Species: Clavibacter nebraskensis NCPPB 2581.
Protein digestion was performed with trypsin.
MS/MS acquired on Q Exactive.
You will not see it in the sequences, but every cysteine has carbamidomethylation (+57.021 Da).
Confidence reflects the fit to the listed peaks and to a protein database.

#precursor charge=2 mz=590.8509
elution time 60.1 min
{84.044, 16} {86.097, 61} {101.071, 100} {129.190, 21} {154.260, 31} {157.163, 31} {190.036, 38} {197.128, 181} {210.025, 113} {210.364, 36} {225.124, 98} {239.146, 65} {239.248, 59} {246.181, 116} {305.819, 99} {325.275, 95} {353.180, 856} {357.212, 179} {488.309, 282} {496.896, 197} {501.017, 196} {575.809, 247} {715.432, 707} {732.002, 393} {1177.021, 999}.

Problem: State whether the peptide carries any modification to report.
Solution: Yes - cyclisation to pyroglutamate on the N-terminus.

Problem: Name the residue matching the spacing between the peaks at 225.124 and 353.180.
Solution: Subtraction gives 128.056, which matches the residue mass of glutamine (Q) (128.059).

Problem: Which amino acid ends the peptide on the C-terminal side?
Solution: That is lysine (K).

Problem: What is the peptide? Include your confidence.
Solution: {"(-17.03)-QIQLNILEVK": 0.99}

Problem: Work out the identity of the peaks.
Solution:
84.044,a1
86.097,imm L/I
101.071,imm Q
197.128,a2
225.124,b2
246.181,y2
353.180,b3
357.212,y3-H2O
488.309,y4
715.432,y6

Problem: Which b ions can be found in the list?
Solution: b2 and b3.